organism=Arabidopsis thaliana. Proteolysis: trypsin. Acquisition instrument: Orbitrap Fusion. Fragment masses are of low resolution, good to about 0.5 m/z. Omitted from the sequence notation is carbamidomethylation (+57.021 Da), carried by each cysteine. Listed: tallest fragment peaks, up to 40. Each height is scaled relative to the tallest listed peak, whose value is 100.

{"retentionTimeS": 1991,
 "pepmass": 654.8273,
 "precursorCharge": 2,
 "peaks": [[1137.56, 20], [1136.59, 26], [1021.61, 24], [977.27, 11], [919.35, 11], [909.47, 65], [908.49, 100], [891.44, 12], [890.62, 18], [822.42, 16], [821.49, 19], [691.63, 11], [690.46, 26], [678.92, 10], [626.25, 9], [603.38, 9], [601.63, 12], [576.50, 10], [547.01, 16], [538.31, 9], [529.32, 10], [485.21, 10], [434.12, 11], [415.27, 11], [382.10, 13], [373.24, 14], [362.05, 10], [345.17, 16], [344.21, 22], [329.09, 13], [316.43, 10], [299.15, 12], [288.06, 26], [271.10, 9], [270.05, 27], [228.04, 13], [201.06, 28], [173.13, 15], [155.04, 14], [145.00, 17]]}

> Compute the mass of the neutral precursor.
With 1.00728 as the proton mass, (m/z − 1.00728) × 2 = 1307.640 Da.

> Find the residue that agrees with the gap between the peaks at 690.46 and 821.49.
The peaks are 131.03 apart, matching methionine (M) with residue mass 131.04.

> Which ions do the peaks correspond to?
908.49 is y8; 909.47 is y8 isotope; 270.05 is b3-18; 288.06 is b3; 690.46 is y6; 1136.59 is y10; 1021.61 is y9; 344.21 is y3-18; 1137.56 is y10 isotope; 821.49 is y7; 173.13 is b2; 155.04 is b2-18; 373.24 is a4; 691.63 is y6 isotope; 576.50 is y5

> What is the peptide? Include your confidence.
1. ATDISMNTIQSK (prob. 99%)

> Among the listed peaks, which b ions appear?
b2 and b3.

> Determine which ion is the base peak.
You are looking at y8 at m/z 908.49, which corresponds to the last 8 residues (SMNTIQSK), charge 1+.